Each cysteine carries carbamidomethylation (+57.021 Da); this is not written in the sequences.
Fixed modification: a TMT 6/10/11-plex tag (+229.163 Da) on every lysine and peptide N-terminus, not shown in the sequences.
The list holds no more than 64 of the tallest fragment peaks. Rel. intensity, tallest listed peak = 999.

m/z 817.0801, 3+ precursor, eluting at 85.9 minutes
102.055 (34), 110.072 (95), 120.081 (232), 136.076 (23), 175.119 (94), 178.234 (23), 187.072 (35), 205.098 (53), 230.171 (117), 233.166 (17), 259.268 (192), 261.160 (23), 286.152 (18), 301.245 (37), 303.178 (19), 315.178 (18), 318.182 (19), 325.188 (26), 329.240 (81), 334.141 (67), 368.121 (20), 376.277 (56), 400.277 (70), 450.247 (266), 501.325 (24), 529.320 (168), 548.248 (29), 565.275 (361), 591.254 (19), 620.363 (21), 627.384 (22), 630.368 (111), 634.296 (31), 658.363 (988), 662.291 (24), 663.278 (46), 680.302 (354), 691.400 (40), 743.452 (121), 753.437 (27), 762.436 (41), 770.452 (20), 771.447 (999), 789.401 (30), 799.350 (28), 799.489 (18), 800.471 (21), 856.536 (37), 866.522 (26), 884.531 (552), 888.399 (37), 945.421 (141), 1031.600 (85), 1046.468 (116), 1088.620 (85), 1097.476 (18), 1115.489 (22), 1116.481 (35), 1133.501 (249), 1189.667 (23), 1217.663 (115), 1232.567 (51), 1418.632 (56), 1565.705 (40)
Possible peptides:
1. VAEEIIFGEVSTGAHN[+0.9840]DFQR, probability 99%
Mods: deamidation on N16
Elemental formula: C105[13C]4H166N27[15N]O36
Theoretical neutral mass: 2448.2124 Da
Error: +2.5 ppm
Matched intensity: 91%
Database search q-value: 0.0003
Source protein: ATP-dependent zinc metalloprotease FtsH (ftsH, P37476)
Organism: Bacillus subtilis
Residues whose order the peaks leave open: A14-H15
Assigned peaks: 102.055 -> Imm-E | 110.072 -> Imm-H | 120.081 -> Imm-F | 175.119 -> y1 | 187.072 -> int(GE) | 205.098 -> int(FG) | 230.171 -> tag ion | 233.166 -> int(IF-CO) | 261.160 -> int(IF) | 286.152 -> y2-NH3 | 301.245 -> a1 | 303.178 -> y2 | 318.182 -> int(IFG) | 329.240 -> b1 | 334.141 -> int(FGE) | 368.121 -> int(HN[+0.9840]D) | 400.277 -> b2 | 450.247 -> y3 | 501.325 -> a3 | 529.320 -> b3 | 548.248 -> y4-NH3 | 565.275 -> y4 | 630.368 -> a4 | 658.363 -> b4 | 662.291 -> y5-H2O | 663.278 -> y5-NH3 | 680.302 -> y5 | 743.452 -> a5 | 753.437 -> b5-H2O | 771.447 -> b5 | 799.350 -> y6-H2O | 856.536 -> a6 | 866.522 -> b6-H2O | 884.531 -> b6 | 888.399 -> y7 | 945.421 -> y8 | 1031.600 -> b7 | 1046.468 -> y9 | 1088.620 -> b8 | 1115.489 -> y10-H2O | 1116.481 -> y10-NH3 | 1133.501 -> y10 | 1189.667 -> a9 | 1217.663 -> b9 | 1232.567 -> y11 | 1418.632 -> y13 | 1565.705 -> y14

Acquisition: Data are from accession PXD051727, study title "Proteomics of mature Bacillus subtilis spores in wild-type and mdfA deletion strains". Source species: Bacillus subtilis PY79. Sample details: strain: PY79; material: mature spores; extract: high pH reversed-phase peptide fraction; fraction: 2. The protease here was trypsin. The experiment used Orbitrap Fusion as its mass spectrometer.